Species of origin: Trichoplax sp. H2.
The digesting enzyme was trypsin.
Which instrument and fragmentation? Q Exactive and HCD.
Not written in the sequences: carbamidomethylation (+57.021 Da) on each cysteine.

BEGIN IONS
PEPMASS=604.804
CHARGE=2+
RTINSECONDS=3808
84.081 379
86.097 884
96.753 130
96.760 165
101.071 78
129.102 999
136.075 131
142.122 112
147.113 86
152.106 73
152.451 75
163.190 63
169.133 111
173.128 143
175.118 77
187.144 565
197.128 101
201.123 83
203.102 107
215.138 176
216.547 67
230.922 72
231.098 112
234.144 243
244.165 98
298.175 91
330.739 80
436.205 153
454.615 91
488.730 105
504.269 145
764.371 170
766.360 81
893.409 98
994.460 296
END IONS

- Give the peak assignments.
  147.113 is y1+, 234.144 is y2+, 436.205 is y4+, 764.371 is y7+, 893.409 is y8+, 994.460 is y9+, 215.138 is b2+, 129.102 is y1-H2O+, 488.730 is y9-H2O++, 197.128 is b2-H2O+, 298.175 is b3-H2O+, 187.144 is a2+, 173.128 is internal LS-CO, 201.123 is internal LS, 203.102 is internal TT, 231.098 is internal TE, 84.081 is imm(K-NH3), 86.097 is imm(L/I)

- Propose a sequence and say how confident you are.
  LTTETNLSDSK (confidence 99%)

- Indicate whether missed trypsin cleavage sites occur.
  No site was missed.

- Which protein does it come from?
  Sjoegren syndrome/scleroderma autoantigen 1 (TRIADDRAFT_57151, B3S0S1, Trichoplax adhaerens), residues 64 to 74.